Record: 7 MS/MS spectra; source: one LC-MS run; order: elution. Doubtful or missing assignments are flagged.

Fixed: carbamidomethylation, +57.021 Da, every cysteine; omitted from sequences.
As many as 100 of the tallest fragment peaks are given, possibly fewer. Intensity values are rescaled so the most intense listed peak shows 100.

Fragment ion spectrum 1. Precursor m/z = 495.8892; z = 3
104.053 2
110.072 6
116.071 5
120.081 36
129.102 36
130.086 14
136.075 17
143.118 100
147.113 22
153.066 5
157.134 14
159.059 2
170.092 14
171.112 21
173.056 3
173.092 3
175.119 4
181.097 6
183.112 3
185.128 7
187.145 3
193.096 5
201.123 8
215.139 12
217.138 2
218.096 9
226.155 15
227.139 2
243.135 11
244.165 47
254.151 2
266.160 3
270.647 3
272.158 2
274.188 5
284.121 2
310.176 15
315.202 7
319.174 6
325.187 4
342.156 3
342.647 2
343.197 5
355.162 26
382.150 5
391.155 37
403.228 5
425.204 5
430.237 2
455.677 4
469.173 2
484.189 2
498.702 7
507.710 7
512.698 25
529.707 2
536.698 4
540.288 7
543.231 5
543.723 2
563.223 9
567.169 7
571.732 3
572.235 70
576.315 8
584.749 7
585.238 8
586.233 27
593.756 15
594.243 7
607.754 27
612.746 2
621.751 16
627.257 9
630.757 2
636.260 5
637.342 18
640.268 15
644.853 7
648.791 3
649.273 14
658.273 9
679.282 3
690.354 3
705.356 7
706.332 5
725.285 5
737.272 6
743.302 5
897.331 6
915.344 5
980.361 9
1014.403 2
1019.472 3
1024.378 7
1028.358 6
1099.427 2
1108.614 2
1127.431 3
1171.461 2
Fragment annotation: immonium F 120.081, y1-18 129.102, y1-17 130.086, a2 143.118, y1 147.113, b2 171.112, y2-18 226.155, y2-17 227.139, y2 244.165, a3 272.158, y3 315.202, y10-18^2 498.702, y10^2 507.710, y11^2 543.231, y6 576.315, y12-18^2 584.749, y12-17^2 585.238, y12^2 593.756, y13-18^2 649.273, y13^2 658.273, y7 705.356, y9-18 897.331, y9 915.344, y10 1014.403, b11 1024.378, b12 1171.461
Top candidate: GLETAVGDEGGFAPK plus a calcium ion in place of two protons (+37.947 Da), site not determined
Conf.: 0.90

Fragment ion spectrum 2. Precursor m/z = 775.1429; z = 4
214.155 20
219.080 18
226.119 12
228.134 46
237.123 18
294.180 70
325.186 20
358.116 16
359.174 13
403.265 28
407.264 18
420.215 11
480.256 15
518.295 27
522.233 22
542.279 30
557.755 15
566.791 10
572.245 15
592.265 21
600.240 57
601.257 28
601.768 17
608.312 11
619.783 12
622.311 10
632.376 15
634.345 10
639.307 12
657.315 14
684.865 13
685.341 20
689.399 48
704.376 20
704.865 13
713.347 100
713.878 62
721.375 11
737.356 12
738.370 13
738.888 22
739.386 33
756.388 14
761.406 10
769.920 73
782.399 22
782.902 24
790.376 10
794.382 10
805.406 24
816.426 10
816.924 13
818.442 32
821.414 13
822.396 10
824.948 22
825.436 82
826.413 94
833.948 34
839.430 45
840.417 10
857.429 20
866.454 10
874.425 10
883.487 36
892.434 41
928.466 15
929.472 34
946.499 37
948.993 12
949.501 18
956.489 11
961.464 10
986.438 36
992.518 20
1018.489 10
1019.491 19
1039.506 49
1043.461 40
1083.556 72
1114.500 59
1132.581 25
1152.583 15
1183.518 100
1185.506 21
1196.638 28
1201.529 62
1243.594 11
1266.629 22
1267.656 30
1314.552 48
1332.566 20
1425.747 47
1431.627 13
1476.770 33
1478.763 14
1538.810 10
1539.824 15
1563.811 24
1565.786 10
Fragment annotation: SM internal 219.080, PQ internal 226.119, VQ internal 228.134, y2 294.180, MVQ internal 359.174, y3 407.264, y4-17 518.295, b9^2 522.233, y9^2 542.279, b10^2 557.755, a5 572.245, b11-18^2 592.265, b5 600.240, y5 632.376, y11^2 634.345, y12^2 684.865, y6 689.399, y13-18^2 704.376, y13-17^2 704.865, y14-17^2 761.406, y14^2 769.920, y7 818.442, y15-18^2 824.948, y15-17^2 825.436, b7 826.413, y15^2 833.948, y16^2 883.487, y8-17 929.472, y8 946.499, y17^2 948.993, y17^2 iso1 949.501, b8 986.438, y18^2 992.518, b9 1043.461, y9 1083.556, b10 1114.500, b11-18 1183.518, y10 1196.638, b11 1201.529, b12-18 1314.552, b12 1332.566, y13 1425.747, b13 1431.627
Top candidate: DAFEHILCGASMVQIGTALHQEGPQIFK
Conf.: 0.90
Bonds covered: 20 of 27
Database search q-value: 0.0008

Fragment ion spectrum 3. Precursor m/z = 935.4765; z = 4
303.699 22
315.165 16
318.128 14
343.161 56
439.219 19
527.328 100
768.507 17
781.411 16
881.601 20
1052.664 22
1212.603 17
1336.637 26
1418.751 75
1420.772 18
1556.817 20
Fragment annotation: a3 315.165, b3 343.161, b4-17 439.219, y5 527.328, y7 768.507, y8 881.601, y10 1052.664
Top candidate: QDVILFIDEIHEIVGAGSAGDGN(+0.98)M(+15.99)DAGNILKPALAR picked at isotope +2
Conf.: 0.30
Could also be: QDVILFIDEIHEIVGAGSAGDGNM(+15.99)DAGNILKPALAR picked at isotope +3 [0.20]; QDVILFIDEIHEIVGAGSAGDGNM(+15.99)DAGN(+0.98)ILKPALAR picked at isotope +2 [0.05]; none of these [0.45]
Deamidation and a 13C precursor both add about 1 Da.

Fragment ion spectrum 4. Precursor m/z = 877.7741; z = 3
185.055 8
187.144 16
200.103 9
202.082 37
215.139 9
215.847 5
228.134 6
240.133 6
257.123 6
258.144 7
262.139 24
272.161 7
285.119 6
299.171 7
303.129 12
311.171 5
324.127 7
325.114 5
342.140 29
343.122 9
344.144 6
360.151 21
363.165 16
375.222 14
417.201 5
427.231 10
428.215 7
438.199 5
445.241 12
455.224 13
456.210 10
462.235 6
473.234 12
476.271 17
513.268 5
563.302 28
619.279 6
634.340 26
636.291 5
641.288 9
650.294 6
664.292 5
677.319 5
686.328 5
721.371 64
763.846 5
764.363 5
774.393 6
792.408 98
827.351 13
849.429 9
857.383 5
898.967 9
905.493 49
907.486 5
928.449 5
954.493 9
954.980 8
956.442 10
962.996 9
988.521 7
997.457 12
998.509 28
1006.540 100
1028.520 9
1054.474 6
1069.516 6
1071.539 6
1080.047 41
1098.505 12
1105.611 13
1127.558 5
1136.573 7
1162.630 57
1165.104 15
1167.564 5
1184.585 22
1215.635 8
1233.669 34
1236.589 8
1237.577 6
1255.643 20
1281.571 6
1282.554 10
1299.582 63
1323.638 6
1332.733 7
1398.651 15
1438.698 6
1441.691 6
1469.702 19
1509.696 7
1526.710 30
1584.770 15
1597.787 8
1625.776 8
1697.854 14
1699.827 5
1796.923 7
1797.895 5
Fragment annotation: b2-17 185.055, TL-28 internal 187.144, AQ internal 200.103, b2 202.082, TL internal 215.139, QV internal 228.134, GVT-18 internal 240.133, GVT internal 258.144, y2 262.139, TGI internal 272.161, b3-18 285.119, AQV internal 299.171, b3 303.129, b4-18 342.140, b4-17 343.122, b4 360.151, YAQ internal 363.165, y3 375.222, a5 445.241, b5-18 455.224, b5-17 456.210, YAQV internal 462.235, b5 473.234, y4 476.271, y5 563.302, y6 634.340, y7 721.371, y8-18 774.393, y8 792.408, y17^2 849.429, y18^2 898.967, y9 905.493, y19^2 962.996, y10-18 988.521, y20^2 998.509, y10 1006.540, y21-17^2 1071.539, y21^2 1080.047, y11 1105.611, y12 1162.630, y23^2 1165.104, y13 1233.669, b12-18 1281.571, b12-17 1282.554, b12 1299.582, y14 1332.733, b13 1398.651, b15 1526.710, y16 1584.770, a16 1597.787, b16 1625.776, y17 1697.854, y18 1796.923
Top candidate: SNTGIYAQVIDDVAGVTLASASTLDK plus a sodium ion in place of a proton (+21.982 Da), site not determined
Conf.: 0.90

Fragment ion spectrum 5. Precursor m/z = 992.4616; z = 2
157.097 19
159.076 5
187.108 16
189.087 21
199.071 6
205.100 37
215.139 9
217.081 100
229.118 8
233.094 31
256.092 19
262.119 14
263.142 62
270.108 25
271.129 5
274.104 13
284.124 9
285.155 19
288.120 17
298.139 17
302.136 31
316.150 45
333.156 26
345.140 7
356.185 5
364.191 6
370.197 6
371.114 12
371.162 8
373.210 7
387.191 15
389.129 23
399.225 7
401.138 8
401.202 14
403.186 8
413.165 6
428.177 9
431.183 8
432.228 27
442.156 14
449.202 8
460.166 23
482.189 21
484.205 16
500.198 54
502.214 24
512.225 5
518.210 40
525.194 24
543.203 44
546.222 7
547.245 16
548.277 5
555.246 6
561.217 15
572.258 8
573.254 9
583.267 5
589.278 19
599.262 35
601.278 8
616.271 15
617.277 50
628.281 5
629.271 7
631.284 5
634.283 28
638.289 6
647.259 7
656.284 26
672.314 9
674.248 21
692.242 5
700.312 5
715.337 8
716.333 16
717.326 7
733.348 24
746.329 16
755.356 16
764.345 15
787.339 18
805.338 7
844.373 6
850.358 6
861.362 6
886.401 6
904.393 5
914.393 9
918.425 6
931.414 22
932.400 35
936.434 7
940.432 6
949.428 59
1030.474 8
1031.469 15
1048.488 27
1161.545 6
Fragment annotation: a2 189.087, b2-18 199.071, b2 217.081, DGT-18 internal 256.092, y2 263.142, TDA-18 internal 270.108, DGT internal 274.104, VSD-18 internal 284.124, NAV internal 285.155, TDA internal 288.120, b3-18 298.139, VSD internal 302.136, b3 316.150, FNA internal 333.156, GTDA internal 345.140, y3 364.191, DGTD internal 389.129, AVID internal 399.225, VSDV internal 401.202, b4 403.186, SDVF internal 449.202, b5-18 500.198, b5 518.210, a6 589.278, b6-18 599.262, b6 617.277, b7-18 746.329, b7 764.345, y8-18 805.338, b8-17 861.362, y9-18 918.425, b9-18 931.414, b9-17 932.400, y9 936.434, b9 949.428, b10-18 1030.474, b10-17 1031.469, b10 1048.488
Top candidate: SEVSDVFNAVIDGTDATML
Conf.: 0.99
Bonds covered: 10 of 18
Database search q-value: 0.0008

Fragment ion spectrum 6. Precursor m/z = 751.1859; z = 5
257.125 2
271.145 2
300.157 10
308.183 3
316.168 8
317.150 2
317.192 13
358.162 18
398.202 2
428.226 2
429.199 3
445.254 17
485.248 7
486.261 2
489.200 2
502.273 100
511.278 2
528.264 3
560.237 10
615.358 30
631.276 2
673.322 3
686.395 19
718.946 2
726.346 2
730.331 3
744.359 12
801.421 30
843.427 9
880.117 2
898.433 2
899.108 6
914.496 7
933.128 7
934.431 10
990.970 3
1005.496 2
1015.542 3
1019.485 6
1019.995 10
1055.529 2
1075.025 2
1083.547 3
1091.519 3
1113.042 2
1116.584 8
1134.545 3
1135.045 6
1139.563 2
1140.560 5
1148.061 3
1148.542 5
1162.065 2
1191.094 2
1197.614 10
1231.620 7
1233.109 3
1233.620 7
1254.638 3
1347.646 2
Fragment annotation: GQA internal 257.125, DIA internal 300.157, y6^2 308.183, b3 316.168, y3 317.192, LED internal 358.162, y4-17 428.226, EDIA internal 429.199, y4 445.254, y5-17 485.248, MLED internal 489.200, y5 502.273, b5 560.237, y6 615.358, b6 673.322, y7 686.395, b7-18 726.346, b7 744.359, y8 801.421, b8 843.427, y25^3 880.117, y26^3 899.108, y9 914.496, y10 1015.542, y20-18^2 1075.025, y11 1116.584, y21^2 1134.545, y21^2 iso1 1135.045, y22^2 1191.094, y12 1231.620, b13-18 1254.638
Top candidate: AMLEDIAVLTGGTVITEDLGLELKDTTIDALGQAAR plus a calcium ion in place of two protons (+37.947 Da), site not determined
Conf.: 0.90

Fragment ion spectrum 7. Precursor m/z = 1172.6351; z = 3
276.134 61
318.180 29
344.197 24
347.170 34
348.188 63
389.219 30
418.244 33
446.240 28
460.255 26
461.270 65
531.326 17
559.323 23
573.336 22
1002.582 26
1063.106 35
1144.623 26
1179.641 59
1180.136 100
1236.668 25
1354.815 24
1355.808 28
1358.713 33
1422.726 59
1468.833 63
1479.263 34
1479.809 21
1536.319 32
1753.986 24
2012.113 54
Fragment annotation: AGF internal 276.134, GFL internal 318.180, y4 348.188, AGFL internal 389.219, a5 418.244, b5 446.240, y5 461.270, a6 531.326, b6 559.323, y10 1002.582, y20^2 1063.106, y21^2 1144.623, y22^2 1180.136, y23^2 1236.668, y13 1354.815, y13 iso1 1355.808, y26^2 1422.726, y27^2 1479.263, y17 1753.986, y19 2012.113
Top candidate: AVAGFLLENEIAYIQ(+0.98)EAVDNPVRPFIAILGGSK
Conf.: 0.60
Could also be: AVAGFLLENEIAYIQEAVDN(+0.98)PVRPFIAILGGSK [0.20]; none of these [0.20]
Localization is not certain.

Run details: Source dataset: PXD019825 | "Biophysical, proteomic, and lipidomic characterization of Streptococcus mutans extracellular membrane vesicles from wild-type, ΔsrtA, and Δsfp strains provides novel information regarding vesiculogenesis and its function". organism=Streptococcus mutans serotype C. Conditions of this sample: material: cytoplasmic membrane; medium: Terleckyj defined medium; genotype: sfp deletion. The digesting enzyme was trypsin. The instrument in this experiment was Q Exactive HF.